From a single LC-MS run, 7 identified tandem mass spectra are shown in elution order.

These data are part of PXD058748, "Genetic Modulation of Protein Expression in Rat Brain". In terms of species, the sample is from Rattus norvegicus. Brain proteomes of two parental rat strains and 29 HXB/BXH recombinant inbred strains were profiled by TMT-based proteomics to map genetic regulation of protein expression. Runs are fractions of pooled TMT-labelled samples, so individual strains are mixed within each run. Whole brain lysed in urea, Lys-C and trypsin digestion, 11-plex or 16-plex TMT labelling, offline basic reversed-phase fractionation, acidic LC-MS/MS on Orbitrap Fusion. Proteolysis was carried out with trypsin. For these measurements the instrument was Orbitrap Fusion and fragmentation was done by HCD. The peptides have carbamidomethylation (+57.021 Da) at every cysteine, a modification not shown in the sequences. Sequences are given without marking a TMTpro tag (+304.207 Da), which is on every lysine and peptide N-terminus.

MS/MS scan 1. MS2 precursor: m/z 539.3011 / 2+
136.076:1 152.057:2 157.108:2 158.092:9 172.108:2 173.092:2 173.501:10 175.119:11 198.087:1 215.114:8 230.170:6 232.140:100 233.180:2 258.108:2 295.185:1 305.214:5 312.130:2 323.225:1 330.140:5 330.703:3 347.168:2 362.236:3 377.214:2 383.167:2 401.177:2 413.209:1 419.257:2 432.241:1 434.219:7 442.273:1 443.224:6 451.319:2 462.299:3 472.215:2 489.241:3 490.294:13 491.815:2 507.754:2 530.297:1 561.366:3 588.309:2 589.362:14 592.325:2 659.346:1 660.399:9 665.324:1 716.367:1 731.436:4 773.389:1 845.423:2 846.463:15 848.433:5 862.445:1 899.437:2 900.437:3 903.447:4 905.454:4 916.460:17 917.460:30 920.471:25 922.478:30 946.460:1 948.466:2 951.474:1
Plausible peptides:
1. GGAVAADGR (confident, 99%)
Calculated mass: 1076.5899 Da
Error: -2.1 ppm
Marked peaks:
136.076 1 n/a
152.057 2 n/a
157.108 2 y_1-18
158.092 9 y_1-17
172.108 2 n/a
173.092 2 n/a
173.501 10 n/a
175.119 11 y_1
198.087 1 n/a
215.114 8 y_2-17
230.170 6 n/a
232.140 100 y_2
233.180 2 n/a
258.108 2 internal AAD
295.185 1 n/a
305.214 5 intact tag
312.130 2 n/a
323.225 1 n/a
330.140 5 y_3-17
330.703 3 n/a
347.168 2 y_3
362.236 3 b_1
377.214 2 n/a
383.167 2 n/a
401.177 2 y_4-17
413.209 1 n/a
419.257 2 b_2
432.241 1 n/a
434.219 7 n/a
442.273 1 n/a
443.224 6 n/a
451.319 2 n/a
462.299 3 a_3
472.215 2 y_5-17
489.241 3 y_5
490.294 13 b_3
491.815 2 n/a
507.754 2 n/a
530.297 1 parent-18(2+)
561.366 3 a_4
588.309 2 y_6
589.362 14 b_4
592.325 2 n/a
659.346 1 y_7
660.399 9 b_5
665.324 1 n/a
716.367 1 y_8
731.436 4 b_6
773.389 1 n/a
845.423 2 n/a
846.463 15 b_7
848.433 5 n/a
862.445 1 n/a
899.437 2 n/a
900.437 3 n/a
903.447 4 n/a
905.454 4 n/a
916.460 17 n/a
917.460 30 n/a
920.471 25 n/a
922.478 30 n/a
946.460 1 n/a
948.466 2 n/a
951.474 1 n/a

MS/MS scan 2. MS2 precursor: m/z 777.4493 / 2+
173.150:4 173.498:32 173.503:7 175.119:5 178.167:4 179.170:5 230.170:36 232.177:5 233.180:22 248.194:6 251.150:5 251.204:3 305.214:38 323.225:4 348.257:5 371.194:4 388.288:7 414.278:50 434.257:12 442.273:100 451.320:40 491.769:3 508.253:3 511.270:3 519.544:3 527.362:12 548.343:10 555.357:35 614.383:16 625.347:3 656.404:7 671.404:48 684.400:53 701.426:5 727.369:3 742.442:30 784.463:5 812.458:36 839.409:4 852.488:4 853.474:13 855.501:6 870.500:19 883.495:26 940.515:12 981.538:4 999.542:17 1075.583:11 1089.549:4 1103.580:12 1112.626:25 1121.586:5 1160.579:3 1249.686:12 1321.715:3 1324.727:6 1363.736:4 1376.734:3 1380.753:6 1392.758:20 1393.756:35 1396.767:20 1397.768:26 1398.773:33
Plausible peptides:
1. HLEQAGYK (confident, 99%)
Calculated mass: 1552.8859 Da
Error: -1.2 ppm
Organism: Rattus norvegicus
Marked peaks:
173.150 4 n/a
173.498 32 n/a
173.503 7 n/a
175.119 5 n/a
178.167 4 n/a
179.170 5 n/a
230.170 36 n/a
232.177 5 n/a
233.180 22 n/a
248.194 6 n/a
251.150 5 n/a
251.204 3 n/a
305.214 38 intact tag
323.225 4 n/a
348.257 5 n/a
371.194 4 internal LEQ
388.288 7 n/a
414.278 50 a_1
434.257 12 n/a
442.273 100 b_1
451.320 40 y_1
491.769 3 n/a
508.253 3 n/a
511.270 3 n/a
519.544 3 n/a
527.362 12 a_2
548.343 10 n/a
555.357 35 b_2
614.383 16 y_2
625.347 3 n/a
656.404 7 a_3
671.404 48 y_3
684.400 53 b_3
701.426 5 n/a
727.369 3 n/a
742.442 30 y_4
784.463 5 a_4
812.458 36 b_4
839.409 4 n/a
852.488 4 n/a
853.474 13 y_5-17
855.501 6 a_5
870.500 19 y_5
883.495 26 b_5
940.515 12 b_6
981.538 4 y_6-18
999.542 17 y_6
1075.583 11 a_7
1089.549 4 n/a
1103.580 12 b_7
1112.626 25 y_7
1121.586 5 n/a
1160.579 3 n/a
1249.686 12 n/a
1321.715 3 n/a
1324.727 6 n/a
1363.736 4 n/a
1376.734 3 n/a
1380.753 6 n/a
1392.758 20 n/a
1393.756 35 n/a
1396.767 20 n/a
1397.768 26 n/a
1398.773 33 n/a

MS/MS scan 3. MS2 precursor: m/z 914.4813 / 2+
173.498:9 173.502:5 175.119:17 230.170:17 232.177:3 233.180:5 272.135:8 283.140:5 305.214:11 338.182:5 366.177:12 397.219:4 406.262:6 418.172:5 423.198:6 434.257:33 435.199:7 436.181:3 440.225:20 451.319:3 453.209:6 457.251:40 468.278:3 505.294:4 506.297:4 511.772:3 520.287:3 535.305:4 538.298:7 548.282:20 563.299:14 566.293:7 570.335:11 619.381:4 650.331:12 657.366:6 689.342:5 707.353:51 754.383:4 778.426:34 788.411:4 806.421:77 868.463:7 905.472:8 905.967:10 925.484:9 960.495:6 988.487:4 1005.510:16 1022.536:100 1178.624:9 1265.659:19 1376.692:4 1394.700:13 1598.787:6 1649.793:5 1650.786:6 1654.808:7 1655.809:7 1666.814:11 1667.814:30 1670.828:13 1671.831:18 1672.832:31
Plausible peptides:
1. EESGVPGPNSLPANR (confident, 99%)
Calculated mass: 1826.9447 Da
Error: +1.8 ppm
Organism: Rattus norvegicus
Marked peaks:
173.498 9 n/a
173.502 5 n/a
175.119 17 y_1
230.170 17 n/a
232.177 3 n/a
233.180 5 n/a
272.135 8 y_2-17
283.140 5 internal PAN
305.214 11 intact tag
338.182 5 n/a
366.177 12 internal PGPN
397.219 4 n/a
406.262 6 a_1
418.172 5 n/a
423.198 6 n/a
434.257 33 b_1
435.199 7 n/a
436.181 3 n/a
440.225 20 y_4-17
451.319 3 n/a
453.209 6 internal PGPNS
457.251 40 y_4
468.278 3 n/a
505.294 4 n/a
506.297 4 n/a
511.772 3 y_10(2+)
520.287 3 n/a
535.305 4 a_2
538.298 7 n/a
548.282 20 n/a
563.299 14 b_2
566.293 7 internal PGPNSL
570.335 11 y_5
619.381 4 n/a
650.331 12 b_3
657.366 6 y_6
689.342 5 b_4-18
707.353 51 b_4
754.383 4 y_7-17
778.426 34 a_5
788.411 4 b_5-18
806.421 77 b_5
868.463 7 y_8
905.472 8 parent-18(2+)
905.967 10 parent-17(2+)
925.484 9 y_9
960.495 6 b_7
988.487 4 n/a
1005.510 16 y_10-17
1022.536 100 y_10
1178.624 9 y_12
1265.659 19 y_13
1376.692 4 y_14-18
1394.700 13 y_14
1598.787 6 n/a
1649.793 5 n/a
1650.786 6 n/a
1654.808 7 n/a
1655.809 7 n/a
1666.814 11 n/a
1667.814 30 n/a
1670.828 13 n/a
1671.831 18 n/a
1672.832 31 n/a

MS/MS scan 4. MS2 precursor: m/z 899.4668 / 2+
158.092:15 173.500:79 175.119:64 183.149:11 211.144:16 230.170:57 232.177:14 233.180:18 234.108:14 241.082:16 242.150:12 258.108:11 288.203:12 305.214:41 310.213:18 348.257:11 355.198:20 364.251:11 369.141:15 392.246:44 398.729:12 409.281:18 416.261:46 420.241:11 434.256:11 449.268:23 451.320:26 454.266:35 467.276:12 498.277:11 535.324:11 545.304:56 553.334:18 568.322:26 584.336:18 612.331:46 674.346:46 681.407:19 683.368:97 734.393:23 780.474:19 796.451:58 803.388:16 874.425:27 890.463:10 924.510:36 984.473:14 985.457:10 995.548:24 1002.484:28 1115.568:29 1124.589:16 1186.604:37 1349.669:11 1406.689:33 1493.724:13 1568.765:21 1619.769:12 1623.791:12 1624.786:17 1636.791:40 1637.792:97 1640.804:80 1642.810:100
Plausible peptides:
1. SGYAIQAEEEQLR (confident, 99%)
Calculated mass: 1796.9229 Da
Error: -2.2 ppm
Organism: Rattus norvegicus
Marked peaks:
158.092 15 y_1-17
173.500 79 n/a
175.119 64 y_1
183.149 11 n/a
211.144 16 n/a
230.170 57 n/a
232.177 14 n/a
233.180 18 n/a
234.108 14 n/a
241.082 16 n/a
242.150 12 internal IQ
258.108 11 internal EQ
288.203 12 y_2
305.214 41 intact tag
310.213 18 n/a
348.257 11 n/a
355.198 20 n/a
364.251 11 a_1
369.141 15 n/a
392.246 44 b_1
398.729 12 n/a
409.281 18 n/a
416.261 46 y_3
420.241 11 n/a
434.256 11 n/a
449.268 23 b_2
451.320 26 n/a
454.266 35 n/a
467.276 12 n/a
498.277 11 n/a
535.324 11 n/a
545.304 56 y_4
553.334 18 n/a
568.322 26 n/a
584.336 18 a_3
612.331 46 b_3
674.346 46 y_5
681.407 19 n/a
683.368 97 b_4
734.393 23 n/a
780.474 19 n/a
796.451 58 b_5
803.388 16 y_6
874.425 27 y_7
890.463 10 parent-18(2+)
924.510 36 b_6
984.473 14 y_8-18
985.457 10 y_8-17
995.548 24 b_7
1002.484 28 y_8
1115.568 29 y_9
1124.589 16 b_8
1186.604 37 y_10
1349.669 11 y_11
1406.689 33 y_12
1493.724 13 n/a
1568.765 21 n/a
1619.769 12 n/a
1623.791 12 n/a
1624.786 17 n/a
1636.791 40 n/a
1637.792 97 n/a
1640.804 80 n/a
1642.810 100 n/a

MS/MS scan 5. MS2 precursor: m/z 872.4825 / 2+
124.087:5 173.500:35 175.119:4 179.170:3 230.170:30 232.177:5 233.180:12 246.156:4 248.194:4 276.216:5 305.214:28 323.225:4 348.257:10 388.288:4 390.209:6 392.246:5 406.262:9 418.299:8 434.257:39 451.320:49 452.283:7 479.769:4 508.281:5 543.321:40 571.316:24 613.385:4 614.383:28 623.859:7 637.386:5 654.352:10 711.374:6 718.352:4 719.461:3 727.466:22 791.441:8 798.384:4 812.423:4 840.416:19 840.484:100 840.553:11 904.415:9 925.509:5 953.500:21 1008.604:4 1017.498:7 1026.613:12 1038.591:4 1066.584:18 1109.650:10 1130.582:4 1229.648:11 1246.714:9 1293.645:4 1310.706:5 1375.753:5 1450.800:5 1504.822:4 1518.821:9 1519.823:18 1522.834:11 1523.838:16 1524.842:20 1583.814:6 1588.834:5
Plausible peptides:
1. EHM(ox)GEILYK (confident, 99%)
Calculated mass: 1742.9522 Da
Error: -1.0 ppm
Organism: Rattus norvegicus
Marked peaks:
124.087 5 n/a
173.500 35 n/a
175.119 4 n/a
179.170 3 n/a
230.170 30 n/a
232.177 5 n/a
233.180 12 n/a
246.156 4 n/a
248.194 4 n/a
276.216 5 n/a
305.214 28 intact tag
323.225 4 n/a
348.257 10 n/a
388.288 4 n/a
390.209 6 n/a
392.246 5 n/a
406.262 9 a_1
418.299 8 n/a
434.257 39 b_1
451.320 49 y_1
452.283 7 n/a
479.769 4 n/a
508.281 5 n/a
543.321 40 a_2
571.316 24 b_2
613.385 4 n/a
614.383 28 y_2
623.859 7 n/a
637.386 5 n/a
654.352 10 b_3-64
711.374 6 b_4-64
718.352 4 b_3
719.461 3 n/a
727.466 22 y_3
791.441 8 n/a
798.384 4 n/a
812.423 4 n/a
840.416 19 b_5-64
840.484 100 parent-64(2+)
840.553 11 y_4
904.415 9 b_5
925.509 5 n/a
953.500 21 b_6-64
1008.604 4 y_6-18
1017.498 7 b_6
1026.613 12 y_6
1038.591 4 n/a
1066.584 18 b_7-64
1109.650 10 y_7-64
1130.582 4 b_7
1229.648 11 b_8-64
1246.714 9 y_8-64
1293.645 4 b_8
1310.706 5 y_8
1375.753 5 n/a
1450.800 5 n/a
1504.822 4 n/a
1518.821 9 n/a
1519.823 18 n/a
1522.834 11 n/a
1523.838 16 n/a
1524.842 20 n/a
1583.814 6 n/a
1588.834 5 n/a

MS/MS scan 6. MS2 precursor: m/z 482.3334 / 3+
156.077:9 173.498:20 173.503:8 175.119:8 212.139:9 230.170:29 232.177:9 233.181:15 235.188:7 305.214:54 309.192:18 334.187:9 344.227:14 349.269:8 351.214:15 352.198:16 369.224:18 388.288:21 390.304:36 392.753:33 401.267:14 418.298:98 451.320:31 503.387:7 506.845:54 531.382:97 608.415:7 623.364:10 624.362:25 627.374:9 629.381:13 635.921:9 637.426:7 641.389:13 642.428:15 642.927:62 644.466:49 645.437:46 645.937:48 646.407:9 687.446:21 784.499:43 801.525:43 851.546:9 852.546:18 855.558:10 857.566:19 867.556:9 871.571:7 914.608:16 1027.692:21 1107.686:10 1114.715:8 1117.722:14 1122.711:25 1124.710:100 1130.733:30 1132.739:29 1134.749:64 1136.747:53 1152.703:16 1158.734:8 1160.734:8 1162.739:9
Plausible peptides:
1. IIIPPRK (fairly confident, 90%)
2. LLLPPRK (doubtful, 5%)
Calculated mass: 1443.9787 Da
Error: -0.2 ppm
Marked peaks, taking the likeliest candidate:
156.077 9 n/a
173.498 20 n/a
173.503 8 n/a
175.119 8 n/a
212.139 9 n/a
230.170 29 n/a
232.177 9 n/a
233.181 15 n/a
235.188 7 n/a
305.214 54 intact tag
309.192 18 n/a
334.187 9 n/a
344.227 14 y_3-17(2+)
349.269 8 n/a
351.214 15 internal PPR
352.198 16 n/a
369.224 18 n/a
388.288 21 n/a
390.304 36 a_1
392.753 33 y_4-17(2+)
401.267 14 y_4(2+)
418.298 98 b_1
451.320 31 y_1
503.387 7 a_2
506.845 54 n/a
531.382 97 b_2
608.415 7 n/a
623.364 10 n/a
624.362 25 n/a
627.374 9 n/a
629.381 13 n/a
635.921 9 n/a
637.426 7 n/a
641.389 13 n/a
642.428 15 n/a
642.927 62 n/a
644.466 49 b_3
645.437 46 n/a
645.937 48 n/a
646.407 9 n/a
687.446 21 y_3-17
784.499 43 y_4-17
801.525 43 y_4
851.546 9 n/a
852.546 18 n/a
855.558 10 n/a
857.566 19 n/a
867.556 9 n/a
871.571 7 n/a
914.608 16 y_5
1027.692 21 y_6
1107.686 10 n/a
1114.715 8 n/a
1117.722 14 n/a
1122.711 25 n/a
1124.710 100 n/a
1130.733 30 n/a
1132.739 29 n/a
1134.749 64 n/a
1136.747 53 n/a
1152.703 16 n/a
1158.734 8 n/a
1160.734 8 n/a
1162.739 9 n/a

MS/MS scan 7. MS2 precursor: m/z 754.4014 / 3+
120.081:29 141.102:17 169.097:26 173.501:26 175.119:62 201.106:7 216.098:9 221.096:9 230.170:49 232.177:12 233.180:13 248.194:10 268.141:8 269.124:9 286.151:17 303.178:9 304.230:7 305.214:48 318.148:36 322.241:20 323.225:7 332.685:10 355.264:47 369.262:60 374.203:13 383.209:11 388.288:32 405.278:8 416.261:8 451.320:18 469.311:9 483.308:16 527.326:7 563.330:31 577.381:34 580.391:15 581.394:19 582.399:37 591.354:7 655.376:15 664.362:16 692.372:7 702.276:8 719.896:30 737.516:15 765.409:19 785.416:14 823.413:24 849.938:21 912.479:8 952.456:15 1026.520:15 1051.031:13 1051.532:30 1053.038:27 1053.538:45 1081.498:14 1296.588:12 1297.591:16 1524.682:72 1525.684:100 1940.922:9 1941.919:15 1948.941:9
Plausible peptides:
1. KPMSQEEMEFIQR (confident, 99%)
Calculated mass: 2260.1841 Da
Error: -0.8 ppm
Marked peaks:
120.081 29 imm F
141.102 17 n/a
169.097 26 n/a
173.501 26 n/a
175.119 62 y_1
201.106 7 n/a
216.098 9 n/a
221.096 9 n/a
230.170 49 n/a
232.177 12 n/a
233.180 13 n/a
248.194 10 n/a
268.141 8 n/a
269.124 9 n/a
286.151 17 y_2-17
303.178 9 y_2
304.230 7 n/a
305.214 48 intact tag
318.148 36 n/a
322.241 20 n/a
323.225 7 n/a
332.685 10 n/a
355.264 47 n/a
369.262 60 b_1(2+)
374.203 13 n/a
383.209 11 n/a
388.288 32 n/a
405.278 8 n/a
416.261 8 y_3
451.320 18 n/a
469.311 9 n/a
483.308 16 b_3(2+)
527.326 7 n/a
563.330 31 y_4
577.381 34 n/a
580.391 15 n/a
581.394 19 n/a
582.399 37 n/a
591.354 7 n/a
655.376 15 b_6(2+)
664.362 16 n/a
692.372 7 y_5
702.276 8 internal PMSQEE
719.896 30 b_7(2+)
737.516 15 b_1
765.409 19 n/a
785.416 14 b_8(2+)
823.413 24 y_6
849.938 21 b_9(2+)
912.479 8 n/a
952.456 15 y_7
1026.520 15 n/a
1051.031 13 n/a
1051.532 30 n/a
1053.038 27 n/a
1053.538 45 n/a
1081.498 14 y_8
1296.588 12 y_10
1297.591 16 y_10 M+1
1524.682 72 y_12
1525.684 100 y_12 M+1
1940.922 9 n/a
1941.919 15 n/a
1948.941 9 n/a